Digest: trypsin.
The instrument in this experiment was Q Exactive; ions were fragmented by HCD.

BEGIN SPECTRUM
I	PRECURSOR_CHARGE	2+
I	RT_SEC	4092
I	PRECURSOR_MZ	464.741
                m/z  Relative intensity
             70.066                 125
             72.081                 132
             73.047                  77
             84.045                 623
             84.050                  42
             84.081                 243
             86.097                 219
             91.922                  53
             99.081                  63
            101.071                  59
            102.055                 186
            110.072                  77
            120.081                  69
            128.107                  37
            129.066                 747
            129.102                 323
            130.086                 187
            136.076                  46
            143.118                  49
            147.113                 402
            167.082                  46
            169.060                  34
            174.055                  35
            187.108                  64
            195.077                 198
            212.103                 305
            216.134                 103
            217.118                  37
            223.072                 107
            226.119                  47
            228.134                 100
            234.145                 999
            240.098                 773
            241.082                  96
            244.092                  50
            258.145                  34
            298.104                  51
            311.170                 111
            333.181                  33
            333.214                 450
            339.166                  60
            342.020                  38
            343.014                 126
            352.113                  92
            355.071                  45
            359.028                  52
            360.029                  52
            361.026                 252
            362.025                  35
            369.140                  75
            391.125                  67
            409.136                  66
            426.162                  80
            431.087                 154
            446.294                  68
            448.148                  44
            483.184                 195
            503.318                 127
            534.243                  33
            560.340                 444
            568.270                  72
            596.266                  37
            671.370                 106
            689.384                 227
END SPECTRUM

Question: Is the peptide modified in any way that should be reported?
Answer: Yes, this peptide has cyclisation to pyroglutamate on the N-terminus.

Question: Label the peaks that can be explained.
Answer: 72.081 V immonium | 84.045 a1 | 84.081 K-NH3 immonium | 86.097 L/I immonium | 101.071 Q immonium | 102.055 E immonium | 129.102 y1-H2O | 130.086 y1-NH3 | 147.113 y1 | 187.108 int(VS) | 212.103 a2 | 216.134 y2-H2O | 217.118 y2-NH3 | 223.072 b2-NH3 | 228.134 int(GGI) | 234.145 y2 | 240.098 b2 | 244.092 int(EGG) | 333.214 y3 | 352.113 b3-NH3 | 369.140 b3 | 409.136 b4-NH3 | 426.162 b4 | 446.294 y4 | 483.184 b5 | 503.318 y5 | 560.340 y6 | 568.270 a6 | 596.266 b6 | 671.370 y7-H2O | 689.384 y7

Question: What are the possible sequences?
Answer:
  [-17.0265]-QQEGGIVSK, 99%

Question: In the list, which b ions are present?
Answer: b2, b3, b4, b5 and b6.

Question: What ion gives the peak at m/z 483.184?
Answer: m/z: 483.184 | Ion: b5 | Description: the first 5 residues (QQEGG), charge 1+